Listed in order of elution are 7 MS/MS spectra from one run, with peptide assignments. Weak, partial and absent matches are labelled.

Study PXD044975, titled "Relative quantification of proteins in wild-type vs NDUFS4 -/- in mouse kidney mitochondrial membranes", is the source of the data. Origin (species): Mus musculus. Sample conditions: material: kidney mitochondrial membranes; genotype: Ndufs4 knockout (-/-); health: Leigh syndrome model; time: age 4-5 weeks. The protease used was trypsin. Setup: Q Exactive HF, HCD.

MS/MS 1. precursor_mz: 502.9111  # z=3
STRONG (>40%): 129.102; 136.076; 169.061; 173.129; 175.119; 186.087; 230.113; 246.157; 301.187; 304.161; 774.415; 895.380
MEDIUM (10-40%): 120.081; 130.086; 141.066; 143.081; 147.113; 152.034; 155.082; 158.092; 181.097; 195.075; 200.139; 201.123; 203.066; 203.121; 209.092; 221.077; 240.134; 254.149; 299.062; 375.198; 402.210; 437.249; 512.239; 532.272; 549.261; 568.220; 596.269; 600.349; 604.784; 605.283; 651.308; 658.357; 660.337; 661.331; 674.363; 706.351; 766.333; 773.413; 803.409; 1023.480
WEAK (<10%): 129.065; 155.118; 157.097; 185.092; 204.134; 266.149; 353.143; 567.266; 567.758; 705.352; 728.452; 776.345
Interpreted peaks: 186.087 [b2] | 175.119 [y1] | 169.061 [b2-NH3] | 246.157 [y2] | 895.380 [y7] | 120.081 [immonium F] | 651.308 [y5] | 661.331 [y11 2+] | 766.333 [y6] | 375.198 [y3] | 1023.480 [y8] | 512.239 [y8 2+] | 605.283 [y10 2+ iso1] | 604.784 [y10 2+] | 158.092 [a2] | 596.269 [y10-NH3 2+] | 567.266 [y9-H2O 2+] | 567.758 [y9-NH3 2+]
Ranked matches: {"ANIGQKEDFEEAR": 0.99}
PTMs: none | Formula: C63H99N19O24 | Error: +0.3 ppm | Stretches of unproven order: A1-N2, G4-Q5, F9-E10

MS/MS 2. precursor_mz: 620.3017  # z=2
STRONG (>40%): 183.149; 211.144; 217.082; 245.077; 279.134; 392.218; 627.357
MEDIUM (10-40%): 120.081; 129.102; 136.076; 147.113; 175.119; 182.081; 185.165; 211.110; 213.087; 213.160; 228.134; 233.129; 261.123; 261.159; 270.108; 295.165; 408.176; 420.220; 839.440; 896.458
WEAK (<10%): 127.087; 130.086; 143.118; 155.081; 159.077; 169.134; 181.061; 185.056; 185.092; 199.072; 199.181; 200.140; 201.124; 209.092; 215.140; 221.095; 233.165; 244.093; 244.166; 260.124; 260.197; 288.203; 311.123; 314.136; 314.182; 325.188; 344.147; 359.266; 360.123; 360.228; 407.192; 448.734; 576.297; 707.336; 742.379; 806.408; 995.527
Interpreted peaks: 627.357 [y5] | 245.077 [b2] | 217.082 [a2] | 896.458 [y8] | 270.108 [internal GPD] | 175.119 [y1] | 839.440 [y7] | 420.220 [y7 2+] | 448.734 [y8 2+] | 742.379 [y6] | 314.182 [y5 2+] | 344.147 [b3] | 288.203 [y2] | 995.527 [y9]
Ranked matches: {"DEVGPDPNQLR": 0.99}
PTMs: none | Formula: C51H82N16O20 | Error: -0.2 ppm | Stretches of unproven order: D1-E2, P7-Q9

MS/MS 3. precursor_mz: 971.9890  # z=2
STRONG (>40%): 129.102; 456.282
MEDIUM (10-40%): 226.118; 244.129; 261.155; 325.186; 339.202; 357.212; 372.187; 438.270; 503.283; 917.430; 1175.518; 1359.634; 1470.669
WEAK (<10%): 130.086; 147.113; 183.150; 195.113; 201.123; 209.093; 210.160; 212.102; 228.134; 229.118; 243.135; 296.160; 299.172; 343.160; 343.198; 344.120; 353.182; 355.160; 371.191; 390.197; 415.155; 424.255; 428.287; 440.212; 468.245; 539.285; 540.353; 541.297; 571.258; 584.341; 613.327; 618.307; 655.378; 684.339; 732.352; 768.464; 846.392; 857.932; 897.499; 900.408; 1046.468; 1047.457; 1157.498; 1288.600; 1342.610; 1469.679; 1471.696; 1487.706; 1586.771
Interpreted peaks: 129.102 [y1-H2O] | 456.282 [b4] | 261.155 [y2] | 438.270 [b4-H2O] | 244.129 [y2-NH3] | 503.283 [y4] | 357.212 [b3] | 372.187 [y3-H2O] | 917.430 [y8] | 1175.518 [y10] | 1470.669 [y13-NH3] | 339.202 [b3-H2O] | 1359.634 [y12] | 1288.600 [y11] | 655.378 [b6] | 584.341 [b5] | 390.197 [y3] | 1046.468 [y9] | 228.134 [internal VQ] | 299.172 [internal VQA] | 732.352 [y6] | 343.198 [internal DKV] | 768.464 [b7] | 618.307 [y5] | 846.392 [y7] | 147.113 [y1] | 130.086 [y1-NH3] | 229.118 [b2] | 243.135 [internal LE] | 428.287 [a4] | 201.123 [a2] | 415.155 [internal ANND] | 897.499 [b8] | 1157.498 [y10-H2O] | 1487.706 [y13] | 343.160 [internal NDL] | 857.932 [y15 2+] | 344.120 [internal NND] | 900.408 [y8-NH3] | 1342.610 [y12-NH3] | 1469.679 [y13-H2O] | 1586.771 [y14]
Ranked matches: {"LDKVQALEEANNDLENK": 0.99}
PTMs: none | Formula: C81H135N23O32 | Error: -0.5 ppm | Stretches of unproven order: L1-D2

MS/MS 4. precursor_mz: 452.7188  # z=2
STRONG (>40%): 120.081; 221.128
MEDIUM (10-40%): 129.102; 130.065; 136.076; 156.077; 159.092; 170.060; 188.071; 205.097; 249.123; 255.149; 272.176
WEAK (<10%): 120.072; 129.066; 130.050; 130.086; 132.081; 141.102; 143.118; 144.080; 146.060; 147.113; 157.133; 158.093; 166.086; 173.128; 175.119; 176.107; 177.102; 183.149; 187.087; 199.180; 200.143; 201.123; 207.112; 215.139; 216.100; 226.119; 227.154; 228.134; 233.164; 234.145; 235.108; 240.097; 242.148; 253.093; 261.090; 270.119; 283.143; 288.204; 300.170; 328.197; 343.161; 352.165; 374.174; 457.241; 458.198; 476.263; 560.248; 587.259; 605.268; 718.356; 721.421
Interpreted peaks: 120.081 [immonium F] | 159.092 [immonium W] | 272.176 [a2] | 156.077 [y1] | 605.268 [y5] | 270.119 [y2] | 458.198 [y4] | 253.093 [y2-NH3] | 587.259 [y5-H2O] | 718.356 [y6] | 300.170 [b2]
Ranked matches: {"WLFSTNH": 0.85}
PTMs: none | Formula: C43H57N11O11 | Error: -0.9 ppm | Stretches of unproven order: S4-T5

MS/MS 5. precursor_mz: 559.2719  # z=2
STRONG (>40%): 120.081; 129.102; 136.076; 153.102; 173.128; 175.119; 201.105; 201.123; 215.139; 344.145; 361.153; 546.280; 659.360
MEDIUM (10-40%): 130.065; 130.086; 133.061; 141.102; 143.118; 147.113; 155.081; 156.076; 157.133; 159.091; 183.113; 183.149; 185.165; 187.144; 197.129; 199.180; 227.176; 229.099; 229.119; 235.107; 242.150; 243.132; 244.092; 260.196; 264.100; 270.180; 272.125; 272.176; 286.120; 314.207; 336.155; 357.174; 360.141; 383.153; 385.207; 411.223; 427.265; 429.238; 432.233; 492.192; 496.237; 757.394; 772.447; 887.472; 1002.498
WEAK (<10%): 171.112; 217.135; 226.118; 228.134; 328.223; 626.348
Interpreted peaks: 361.153 [y4] | 264.100 [y3] | 242.150 [b2] | 133.061 [y2] | 357.174 [b3] | 492.192 [y5] | 496.237 [b5-NH3] | 757.394 [b7] | 626.348 [b6]
Ranked matches: {"IQDVGLMPMGG": 0.85}
PTMs: none | Formula: C47H80N12O15S2 | Error: -1.3 ppm | Stretches of unproven order: I1-Q2, V4-L6

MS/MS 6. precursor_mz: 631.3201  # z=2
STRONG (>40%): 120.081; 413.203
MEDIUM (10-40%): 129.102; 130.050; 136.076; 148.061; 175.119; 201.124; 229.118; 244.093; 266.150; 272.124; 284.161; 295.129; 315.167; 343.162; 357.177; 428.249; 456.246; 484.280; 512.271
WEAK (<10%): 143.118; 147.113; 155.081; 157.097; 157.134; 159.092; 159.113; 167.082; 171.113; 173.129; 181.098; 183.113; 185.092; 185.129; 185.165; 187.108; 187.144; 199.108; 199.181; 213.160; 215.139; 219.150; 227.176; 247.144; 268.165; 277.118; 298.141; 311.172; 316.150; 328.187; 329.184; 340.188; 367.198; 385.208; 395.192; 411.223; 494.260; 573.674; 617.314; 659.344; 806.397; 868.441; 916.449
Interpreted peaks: 120.081 [immonium F] | 413.203 [internal PSVE] | 295.129 [y2] | 148.061 [y1] | 343.162 [b4] | 512.271 [internal PSVEV] | 272.124 [b3] | 266.150 [internal PSV-H2O] | 244.093 [internal GDA] | 315.167 [a4] | 428.249 [a5] | 284.161 [internal PSV] | 130.050 [y1-H2O] | 357.177 [internal GDAI] | 456.246 [b5] | 129.102 [a2] | 157.097 [b2] | 328.187 [internal VEV] | 806.397 [y7] | 298.141 [internal SVE-H2O] | 316.150 [internal SVE] | 659.344 [internal PSVEVF] | 868.441 [b9] | 277.118 [y2-H2O]
Ranked matches: {"VGDAIPSVEVFE": 0.99}
PTMs: none | Formula: C57H88N12O20 | Error: +1.5 ppm | Stretches of unproven order: V1-G2, P6-E9

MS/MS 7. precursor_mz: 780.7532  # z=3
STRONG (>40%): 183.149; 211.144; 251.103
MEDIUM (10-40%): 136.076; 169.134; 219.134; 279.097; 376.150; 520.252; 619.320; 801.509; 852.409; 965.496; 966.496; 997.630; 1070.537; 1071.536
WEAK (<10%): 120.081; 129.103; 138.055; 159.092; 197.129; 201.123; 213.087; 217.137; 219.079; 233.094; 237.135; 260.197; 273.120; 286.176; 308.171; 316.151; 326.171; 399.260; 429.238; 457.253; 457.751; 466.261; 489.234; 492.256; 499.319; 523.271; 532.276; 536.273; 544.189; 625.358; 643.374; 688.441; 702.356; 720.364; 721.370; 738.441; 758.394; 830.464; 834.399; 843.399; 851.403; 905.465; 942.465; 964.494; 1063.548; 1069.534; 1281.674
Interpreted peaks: 997.630 [y9] | 801.509 [y7] | 843.399 [b7] | 499.319 [y9 2+] | 942.465 [b8] | 120.081 [immonium F] | 260.197 [y2] | 129.103 [y1-H2O]
Ranked matches: {"STIQEHFVEGSQPVLSDLLLK": 0.65}